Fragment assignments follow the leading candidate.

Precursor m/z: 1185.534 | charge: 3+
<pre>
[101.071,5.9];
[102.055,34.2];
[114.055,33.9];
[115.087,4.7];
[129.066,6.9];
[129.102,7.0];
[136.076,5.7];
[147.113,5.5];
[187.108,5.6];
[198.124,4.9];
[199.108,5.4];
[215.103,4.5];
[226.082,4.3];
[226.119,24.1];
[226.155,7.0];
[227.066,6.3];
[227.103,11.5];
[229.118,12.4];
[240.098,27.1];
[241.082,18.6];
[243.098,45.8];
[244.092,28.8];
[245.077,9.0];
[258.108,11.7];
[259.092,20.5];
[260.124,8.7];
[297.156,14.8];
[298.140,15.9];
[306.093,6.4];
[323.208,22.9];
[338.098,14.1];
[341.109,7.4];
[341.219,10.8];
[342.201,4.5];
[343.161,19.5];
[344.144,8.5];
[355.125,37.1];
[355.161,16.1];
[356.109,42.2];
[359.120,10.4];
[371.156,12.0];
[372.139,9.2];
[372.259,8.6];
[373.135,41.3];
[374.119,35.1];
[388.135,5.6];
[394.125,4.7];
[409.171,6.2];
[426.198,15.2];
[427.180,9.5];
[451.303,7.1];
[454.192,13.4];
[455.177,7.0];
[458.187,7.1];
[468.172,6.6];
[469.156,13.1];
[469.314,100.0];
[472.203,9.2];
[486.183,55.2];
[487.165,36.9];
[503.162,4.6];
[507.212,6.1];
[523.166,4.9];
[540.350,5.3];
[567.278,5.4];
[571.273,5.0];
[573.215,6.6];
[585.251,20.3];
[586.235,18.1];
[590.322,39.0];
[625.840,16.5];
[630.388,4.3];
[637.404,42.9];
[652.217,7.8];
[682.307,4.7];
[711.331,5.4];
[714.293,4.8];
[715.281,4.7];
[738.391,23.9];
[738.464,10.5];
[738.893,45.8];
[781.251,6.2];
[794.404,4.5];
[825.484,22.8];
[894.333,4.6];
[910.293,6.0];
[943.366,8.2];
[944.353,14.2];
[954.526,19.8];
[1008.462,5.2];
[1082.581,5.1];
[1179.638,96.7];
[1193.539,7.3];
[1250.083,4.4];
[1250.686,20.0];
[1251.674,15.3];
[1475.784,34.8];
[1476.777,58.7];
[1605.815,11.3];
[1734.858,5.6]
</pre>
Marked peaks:
147.113: y1 +K
372.259: y3 +PK
469.314: y4 +P
540.350: y5 +A
637.404: y6 +P
825.484: y8 +ST
954.526: y9 +E
1082.581: y10 +Q
1179.638: y11 +P
590.322: y11++
1250.686: y12 +A
625.840: y12++
1475.784: y14 +PQ
738.391: y14++
244.092: b2 +(carb)-AE
715.281: b6
944.353: b8 +ND
129.102: y1-H2O
451.303: y4-H2O
794.404: y15-NH3++
226.082: b2-H2O
355.125: b3-NH3
297.156: internal PQA
323.208: internal PPK
341.109: internal END-H2O
342.201: internal DLL
343.161: internal QDV
344.144: internal DVE
355.161: internal EPQ
356.109: internal DEE-H2O
359.120: internal END
373.135: internal EQD
374.119: internal DEE
388.135: internal EEE
394.125: internal DYD
426.198: internal EPQA
458.187: internal DVEN
472.203: internal EQDV
503.162: internal DEEE
523.166: internal DYDE
101.071: imm Q
102.055: imm E
136.076: imm Y
1476.777: y14 isotope
Call: (carb)-AEQDVENDLLDYDEEEEPQAPQESTPAPPKK, 98%
PTMs: carbamylation on the N-terminus
Formula: C150H228N38O62
Theoretical neutral mass: 3553.5856 Da
Share of listed intensity explained: 57%
Cleavages seen: 14 of 30
Source protein: ATP-dependent RNA helicase DDX39A (DDX39A, O00148)
Location: 2-32
Taxon: Homo sapiens
Order not shown by the fragments: A1-E2, Q3-E6, N7-D8, L9-E17, P18-Q19, S24-T25, P29-K30

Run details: The sample under study is from Homo sapiens. Sample conditions: material: T lymphocyte nuclei; extract: TiO2 phosphopeptide enrichment; silac mix: resting vs IL-2 stimulated 5 min. Enzymatic digestion was performed using trypsin. Fragmentation technique: HCD.